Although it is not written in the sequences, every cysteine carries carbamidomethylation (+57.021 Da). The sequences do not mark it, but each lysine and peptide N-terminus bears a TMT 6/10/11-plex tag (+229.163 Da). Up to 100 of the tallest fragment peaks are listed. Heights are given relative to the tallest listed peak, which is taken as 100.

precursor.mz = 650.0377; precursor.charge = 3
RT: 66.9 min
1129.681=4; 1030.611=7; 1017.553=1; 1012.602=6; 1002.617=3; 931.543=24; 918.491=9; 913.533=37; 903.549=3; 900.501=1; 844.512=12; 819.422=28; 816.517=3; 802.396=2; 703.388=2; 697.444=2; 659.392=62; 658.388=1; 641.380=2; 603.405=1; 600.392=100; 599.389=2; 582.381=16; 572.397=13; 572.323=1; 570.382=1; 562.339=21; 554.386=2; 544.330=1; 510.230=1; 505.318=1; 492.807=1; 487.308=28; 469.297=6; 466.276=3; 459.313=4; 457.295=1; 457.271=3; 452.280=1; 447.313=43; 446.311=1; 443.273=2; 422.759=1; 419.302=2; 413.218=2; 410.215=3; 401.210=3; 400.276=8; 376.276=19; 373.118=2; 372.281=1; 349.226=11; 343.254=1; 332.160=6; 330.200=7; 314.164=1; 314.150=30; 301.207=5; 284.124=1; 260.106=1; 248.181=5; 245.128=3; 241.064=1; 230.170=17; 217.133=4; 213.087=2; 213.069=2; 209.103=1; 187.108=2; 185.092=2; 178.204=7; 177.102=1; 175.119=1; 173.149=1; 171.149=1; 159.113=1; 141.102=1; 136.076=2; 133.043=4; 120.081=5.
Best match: AVSLPFSVVCPDAK, probability 0.99
Calculated monoisotopic mass: 1947.0905 Da
Error: +0.4 ppm
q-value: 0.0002
Fragment annotation: 376.276 is y1, 447.313 is y2, 562.339 is y3, 659.392 is y4, 330.200 is y4++, 819.422 is y5, 410.215 is y5++, 918.491 is y6, 1017.553 is y7, 301.207 is b1, 400.276 is b2, 487.308 is b3, 600.392 is b4, 697.444 is b5, 844.512 is b6, 931.543 is b7, 1030.611 is b8, 1129.681 is b9, 544.330 is y3-H2O, 641.380 is y4-H2O, 802.396 is y5-NH3, 401.210 is y5-H2O++, 469.297 is b3-H2O, 582.381 is b4-H2O, 913.533 is b7-H2O, 1012.602 is b8-H2O, 372.281 is a2, 459.313 is a3, 572.397 is a4, 816.517 is a6, 903.549 is a7, 1002.617 is a8, 159.113 is internal-VS-CO, 185.092 is internal-PD-CO, 187.108 is internal-VS, 213.087 is internal-PD, 217.133 is internal-PF-CO, 245.128 is internal-PF, 260.106 is internal-VC, 284.124 is internal-PDA, 314.150 is internal-PFS-H2O, 332.160 is internal-PFS, 373.118 is internal-CPD, 120.081 is F immonium, 133.043 is C(cam) immonium, 230.170 is whole tag

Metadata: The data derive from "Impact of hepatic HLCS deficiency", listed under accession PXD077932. The sample was taken from Mus musculus. Experimental condition: run type: fraction series; material: liver; genotype: Hlcs floxed; time: 24 h fasted; tmt mix: eGFP-injected control and iCre-injected Hlcs liver knockout; fraction: 12. The digesting enzyme was trypsin. Fragment spectra were generated by HCD and measured on Orbitrap Fusion Lumos.